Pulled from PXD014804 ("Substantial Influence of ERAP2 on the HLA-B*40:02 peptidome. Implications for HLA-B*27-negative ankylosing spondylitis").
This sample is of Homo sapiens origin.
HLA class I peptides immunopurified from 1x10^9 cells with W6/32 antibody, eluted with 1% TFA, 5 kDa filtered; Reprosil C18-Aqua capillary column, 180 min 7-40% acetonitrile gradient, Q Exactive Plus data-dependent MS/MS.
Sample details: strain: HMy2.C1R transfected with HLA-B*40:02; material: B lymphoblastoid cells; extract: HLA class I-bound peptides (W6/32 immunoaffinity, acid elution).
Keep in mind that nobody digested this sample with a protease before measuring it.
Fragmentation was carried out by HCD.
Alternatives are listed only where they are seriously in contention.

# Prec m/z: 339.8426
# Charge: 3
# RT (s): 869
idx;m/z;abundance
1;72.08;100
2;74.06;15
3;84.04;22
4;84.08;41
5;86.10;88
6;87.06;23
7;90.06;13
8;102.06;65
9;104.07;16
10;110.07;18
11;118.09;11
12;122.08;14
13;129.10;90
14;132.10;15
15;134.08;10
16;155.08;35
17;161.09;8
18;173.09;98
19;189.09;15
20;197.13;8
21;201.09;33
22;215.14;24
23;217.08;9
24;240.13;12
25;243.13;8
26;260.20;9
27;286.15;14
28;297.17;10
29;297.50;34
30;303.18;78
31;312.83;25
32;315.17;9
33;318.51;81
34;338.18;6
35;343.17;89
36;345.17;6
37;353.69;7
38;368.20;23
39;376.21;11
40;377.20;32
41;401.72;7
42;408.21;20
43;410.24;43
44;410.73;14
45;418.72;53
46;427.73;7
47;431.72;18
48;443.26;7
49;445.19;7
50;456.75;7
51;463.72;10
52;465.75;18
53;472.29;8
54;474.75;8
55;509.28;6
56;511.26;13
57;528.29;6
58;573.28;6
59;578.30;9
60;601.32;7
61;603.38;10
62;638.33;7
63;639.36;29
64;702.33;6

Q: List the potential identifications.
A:
#1 REGPAKNM[Oxidation]V, confident, 99%

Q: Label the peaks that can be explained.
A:
72.08 imm(V)
84.04 imm(E-H2O)
84.08 imm(K-NH3)
87.06 imm(N)
102.06 imm(E)
118.09 y1
286.15 b2
315.17 a3
318.51 p-CH4SO(3+)
338.18 y6(2+)
343.17 b3
368.20 b7-H2O(2+)
377.20 b7(2+)
511.26 b5
578.30 y5
639.36 b6